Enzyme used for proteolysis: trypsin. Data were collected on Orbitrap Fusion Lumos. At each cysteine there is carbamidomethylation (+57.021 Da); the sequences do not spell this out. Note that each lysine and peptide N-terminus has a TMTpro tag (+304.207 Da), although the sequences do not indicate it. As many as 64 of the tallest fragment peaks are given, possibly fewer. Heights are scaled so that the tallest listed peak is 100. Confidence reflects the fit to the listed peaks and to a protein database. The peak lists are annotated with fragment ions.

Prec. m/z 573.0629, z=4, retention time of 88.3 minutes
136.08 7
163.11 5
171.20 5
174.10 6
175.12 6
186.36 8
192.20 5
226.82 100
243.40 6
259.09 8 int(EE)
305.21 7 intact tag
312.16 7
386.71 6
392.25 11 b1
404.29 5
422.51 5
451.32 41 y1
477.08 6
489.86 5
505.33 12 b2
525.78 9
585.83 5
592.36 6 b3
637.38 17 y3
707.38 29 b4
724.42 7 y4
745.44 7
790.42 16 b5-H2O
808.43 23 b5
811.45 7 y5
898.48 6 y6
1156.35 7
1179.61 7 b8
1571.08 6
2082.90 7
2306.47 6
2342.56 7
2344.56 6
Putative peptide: SLSDTLEEVLSSSGEK
Reliability: 99%
Molecular formula: C85[13C]14H167N19[15N]4O37 | Error: -0.8 ppm | Explained intensity: 45% | Cleavages seen: 11 of 15 | Observed mass: 2288.222 Da | Residues the ladder does not order: L6-E8, V9-L10, G14-E15